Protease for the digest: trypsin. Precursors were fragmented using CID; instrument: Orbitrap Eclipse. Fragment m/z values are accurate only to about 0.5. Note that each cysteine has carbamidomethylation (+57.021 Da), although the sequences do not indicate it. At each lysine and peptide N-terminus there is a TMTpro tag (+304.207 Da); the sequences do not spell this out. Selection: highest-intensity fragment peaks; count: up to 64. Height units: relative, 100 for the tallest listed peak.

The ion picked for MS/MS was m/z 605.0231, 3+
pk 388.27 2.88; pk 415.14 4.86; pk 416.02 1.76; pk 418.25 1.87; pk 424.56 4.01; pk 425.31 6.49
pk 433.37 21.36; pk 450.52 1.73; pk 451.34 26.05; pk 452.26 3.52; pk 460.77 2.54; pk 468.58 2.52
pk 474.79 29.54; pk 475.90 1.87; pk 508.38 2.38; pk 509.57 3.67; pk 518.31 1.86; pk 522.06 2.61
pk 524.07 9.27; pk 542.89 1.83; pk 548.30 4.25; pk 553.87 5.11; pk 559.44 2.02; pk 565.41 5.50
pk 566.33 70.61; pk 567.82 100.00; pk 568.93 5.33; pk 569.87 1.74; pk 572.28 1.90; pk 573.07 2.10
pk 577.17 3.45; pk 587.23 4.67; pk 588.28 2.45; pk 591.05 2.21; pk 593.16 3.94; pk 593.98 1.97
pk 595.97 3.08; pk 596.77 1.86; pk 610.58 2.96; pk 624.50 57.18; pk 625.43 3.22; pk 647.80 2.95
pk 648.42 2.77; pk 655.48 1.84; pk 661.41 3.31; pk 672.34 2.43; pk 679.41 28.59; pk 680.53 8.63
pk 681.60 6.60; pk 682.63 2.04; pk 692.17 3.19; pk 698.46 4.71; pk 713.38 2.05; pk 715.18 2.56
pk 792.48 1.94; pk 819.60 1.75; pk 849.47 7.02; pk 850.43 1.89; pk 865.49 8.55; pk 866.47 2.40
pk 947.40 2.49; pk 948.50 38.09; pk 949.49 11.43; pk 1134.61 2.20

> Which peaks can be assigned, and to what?
418.25 [b(1)], 425.31 [b(5)++], 433.37 [y(4)++ or y(1)-H2O], 451.34 [y(1)], 452.26 [y(1) M+1], 474.79 [b(6)++], 548.30 [y(2)-H2O], 566.33 [y(2)], 567.82 [y(7)++ or b(7)++], 624.50 [b(8)++], 647.80 [y(8)++], 679.41 [y(3) or b(3)], 698.46 [y(9)++], 792.48 [b(4)], 849.47 [b(5)], 850.43 [b(5) M+1], 865.49 [y(4)], 866.47 [y(4) M+1], 948.50 [b(6)], 949.49 [b(6) M+1]

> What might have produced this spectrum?
LTCLGVWLDK
Match confidence: 99%

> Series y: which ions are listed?
y1, y2, y4, y8 and y9.

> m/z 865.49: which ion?
The identity of the m/z 865.49 peak is y(4): the last 4 residues (WLDK), charge 1+.

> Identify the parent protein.
p21-activated protein kinase-interacting protein 1 (PAK1IP1, Q9NWT1), residues 296 to 305.